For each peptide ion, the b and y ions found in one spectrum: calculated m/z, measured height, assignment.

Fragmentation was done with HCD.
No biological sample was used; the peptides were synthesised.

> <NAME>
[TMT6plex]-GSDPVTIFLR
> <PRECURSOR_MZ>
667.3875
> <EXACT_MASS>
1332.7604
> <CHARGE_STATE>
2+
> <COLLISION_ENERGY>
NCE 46
|m/z|INTENSITY|label|
|:-:|:-:|:-:|
|489.251|999|b3|
|845.524|460|y7|
|175.119|450|y1|
|586.303|190|b4|
|685.372|170|b5|
|786.419|140|b6|
|374.224|110|b2|
|287.192|80|b1|
|288.203|70|y2|
|435.271|60|y3|
|548.355|40|y4|
|649.403|30|y5|
|899.504|30|b7|
|748.472|10|y6|

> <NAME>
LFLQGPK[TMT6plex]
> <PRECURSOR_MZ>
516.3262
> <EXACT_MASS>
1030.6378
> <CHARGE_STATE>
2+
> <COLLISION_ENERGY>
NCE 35
|m/z|INTENSITY|label|
|:-:|:-:|:-:|
|530.350|999|y3|
|261.160|579|b2|
|473.328|500|y2|
|376.276|410|y1|
|658.409|230|y4|
|771.493|140|y5|
|374.244|40|b3|

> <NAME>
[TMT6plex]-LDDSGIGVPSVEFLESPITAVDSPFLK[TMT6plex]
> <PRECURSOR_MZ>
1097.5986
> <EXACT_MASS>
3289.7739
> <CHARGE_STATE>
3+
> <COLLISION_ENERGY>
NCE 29
|m/z|INTENSITY|label|
|:-:|:-:|:-:|
|986.536|999|b8|
|935.540|340|y6|
|1416.830|270|y11|
|733.481|260|y4|
|1034.608|230|y7|
|820.513|220|y5|
|887.467|150|b7|
|1206.693|150|y9|
|1105.646|140|y8|
|376.276|130|y1|
|830.446|130|b6|
|1398.731|110|b12|
|1503.862|80|y12|
|1269.689|70|b11|
|1787.927|70|b15|
|1874.958|70|b16|
|1545.800|60|b13|
|489.360|50|y2|
|708.919|50|y11^2|
|1170.620|40|b10|
|1632.905|40|y13|
|1658.884|40|b14|
|573.308|30|b3|
|1319.777|30|y10|
|717.362|20|b5|
|752.435|20|y12^2|
|1083.588|20|b9|
|343.254|10|b1|
|367.244|10|y4^2|
|458.281|10|b2|
|636.428|10|y3|
|1153.130|10|y19^2|

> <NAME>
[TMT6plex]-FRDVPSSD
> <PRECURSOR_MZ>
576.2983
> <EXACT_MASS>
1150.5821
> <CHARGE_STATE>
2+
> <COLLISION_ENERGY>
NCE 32
|m/z|INTENSITY|label|
|:-:|:-:|:-:|
|648.367|999|b3|
|405.162|955|y4|
|509.780|835|b7^2|
|504.230|790|y5|
|374.221|641|b4^2|
|466.264|462|b6^2|
|221.077|373|y2|
|422.748|239|b5^2|
|747.435|239|b4|
|931.520|104|b6|
|134.045|75|y1|

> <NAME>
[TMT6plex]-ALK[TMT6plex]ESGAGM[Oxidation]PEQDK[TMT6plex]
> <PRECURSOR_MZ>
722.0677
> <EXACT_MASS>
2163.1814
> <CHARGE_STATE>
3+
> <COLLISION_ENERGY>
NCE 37
|m/z|INTENSITY|label|
|:-:|:-:|:-:|
|845.457|999|y5|
|586.856|909|b8^2|
|376.276|859|y1|
|619.361|519|y3|
|558.345|290|b7^2|
|491.303|280|y2|
|660.373|270|b9^2|
|748.404|230|y4|
|423.232|220|y5^2|
|450.800|190|b4^2|
|522.826|190|b6^2|
|1172.704|190|b8|
|301.207|160|b1|
|494.316|120|b5^2|
|414.291|100|b2|
|1115.682|80|b7|
|386.278|70|b3^2|
|771.549|60|b3|
|1044.645|60|b6|
|894.964|50|b13^2|
|773.421|40|b11^2|
|987.624|40|b5|
|1319.739|40|b9|
|1788.920|40|b13|
|1049.513|20|y7|

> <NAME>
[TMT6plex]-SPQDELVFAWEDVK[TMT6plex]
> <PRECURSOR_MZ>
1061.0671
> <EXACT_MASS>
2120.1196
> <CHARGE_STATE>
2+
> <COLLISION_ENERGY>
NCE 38
|m/z|INTENSITY|label|
|:-:|:-:|:-:|
|475.344|999|y2|
|317.202|799|b1|
|376.276|719|y1|
|657.341|589|b4|
|786.383|340|b5|
|899.467|330|b6|
|590.371|270|y3|
|998.536|270|b7|
|905.493|210|y5|
|1123.599|210|y7|
|976.530|190|y6|
|719.414|180|y4|
|1145.604|130|b8|
|542.314|110|b3|
|1216.641|100|b9|
|1222.667|80|y8|
|1464.794|40|y10|
|1335.751|30|y9|
|1646.790|20|b12|
|414.255|10|b2|
|1402.720|10|b10|
|1531.763|10|b11|
|1579.821|10|y11|
|1804.932|10|y13|

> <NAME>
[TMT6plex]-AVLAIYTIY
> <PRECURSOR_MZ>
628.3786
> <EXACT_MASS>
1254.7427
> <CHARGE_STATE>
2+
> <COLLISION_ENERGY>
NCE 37
|m/z|INTENSITY|label|
|:-:|:-:|:-:|
|584.397|999|b4|
|697.481|889|b5|
|513.360|240|b3|
|860.544|200|b6|
|400.276|100|b2|
|961.592|90|b7|
|182.081|40|y1|
|295.165|40|y2|
|301.207|30|b1|

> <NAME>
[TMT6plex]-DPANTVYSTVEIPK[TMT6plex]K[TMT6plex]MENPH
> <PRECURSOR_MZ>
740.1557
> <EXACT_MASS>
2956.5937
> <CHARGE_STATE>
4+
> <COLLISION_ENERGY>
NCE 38
|m/z|INTENSITY|label|
|:-:|:-:|:-:|
|156.077|999|y1|
|728.378|939|b5|
|627.330|929|b4|
|513.287|749|b3|
|345.197|689|b1|
|719.916|569|y8^2|
|253.130|509|y2|
|827.446|380|b6|
|442.250|290|b2|
|984.553|220|y13^2|
|840.979|210|y10^2|
|776.458|180|y9^2|
|1066.085|160|y14^2|
|890.513|140|y11^2|
|1438.824|100|y8|
|941.037|90|y12^2|
|990.509|80|b7|
|367.172|50|y3|
|902.498|30|b18^3|
|480.280|20|y8^3|
|496.215|20|y4|

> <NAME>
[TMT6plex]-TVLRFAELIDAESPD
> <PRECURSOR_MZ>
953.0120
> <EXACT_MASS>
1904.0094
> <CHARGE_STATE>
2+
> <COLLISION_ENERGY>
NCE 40
|m/z|INTENSITY|label|
|:-:|:-:|:-:|
|694.411|999|b10^2|
|231.098|909|y2|
|523.813|290|b7^2|
|1387.815|210|b10|
|580.355|190|b8^2|
|1046.620|160|b7|
|729.930|150|b11^2|
|318.130|120|y3|
|331.218|100|b1|
|794.451|100|b12^2|
|430.286|80|b2|
|543.370|70|b3|
|636.898|70|b9^2|
|1159.704|60|b8|
|699.471|40|b4|
|917.577|30|b6|
|1587.894|30|b12|
|837.967|20|b13^2|
|1272.788|20|b9|

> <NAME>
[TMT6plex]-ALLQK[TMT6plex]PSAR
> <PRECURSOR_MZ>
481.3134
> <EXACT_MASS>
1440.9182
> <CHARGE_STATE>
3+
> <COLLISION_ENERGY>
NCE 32
|m/z|INTENSITY|label|
|:-:|:-:|:-:|
|506.850|999|b5^2|
|175.119|460|y1|
|634.411|410|b8^2|
|598.892|260|b7^2|
|571.366|230|y8^2|
|430.241|220|y4|
|514.824|200|y7^2|
|414.291|150|b2|
|527.375|130|b3|
|458.282|110|y6^2|
|301.207|100|b1|
|655.434|80|b4|
|394.253|50|y5^2|
|246.156|30|y2|
|787.499|20|y5|
|915.557|20|y6|

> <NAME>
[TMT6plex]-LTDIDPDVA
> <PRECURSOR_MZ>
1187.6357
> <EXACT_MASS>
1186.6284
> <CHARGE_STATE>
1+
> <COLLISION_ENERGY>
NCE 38
|m/z|INTENSITY|label|
|:-:|:-:|:-:|
|559.329|999|b3|
|787.440|519|b5|
|343.254|280|b1|
|444.302|110|b2|
|672.413|110|b4|
|999.520|100|b7|
|401.203|20|y4|

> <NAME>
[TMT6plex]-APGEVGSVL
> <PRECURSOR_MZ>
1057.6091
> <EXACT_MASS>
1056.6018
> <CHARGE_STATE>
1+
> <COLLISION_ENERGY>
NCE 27
|m/z|INTENSITY|label|
|:-:|:-:|:-:|
|757.409|999|y8|
|301.207|509|b1|
|926.514|420|b8|
|683.393|350|b5|
|584.324|340|b4|
|827.446|260|b7|
|740.414|130|b6|
|455.282|40|b3|
|398.260|30|b2|
|474.292|30|y5|

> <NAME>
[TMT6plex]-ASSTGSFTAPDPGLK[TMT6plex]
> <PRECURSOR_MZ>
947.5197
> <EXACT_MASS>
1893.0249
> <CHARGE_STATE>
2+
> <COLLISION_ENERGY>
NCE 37
|m/z|INTENSITY|label|
|:-:|:-:|:-:|
|643.434|999|y4|
|376.276|200|y1|
|1251.605|190|b11|
|968.489|150|b8|
|720.373|120|b6|
|1039.526|120|b9|
|301.207|100|b1|
|855.514|100|y6|
|867.441|90|b7|
|388.239|70|b2|
|475.271|60|b3|
|576.319|60|b4|
|633.341|50|b5|
|489.360|40|y2|
|546.381|40|y3|
|926.551|30|y7|
|1027.599|20|y8|
|758.461|10|y5|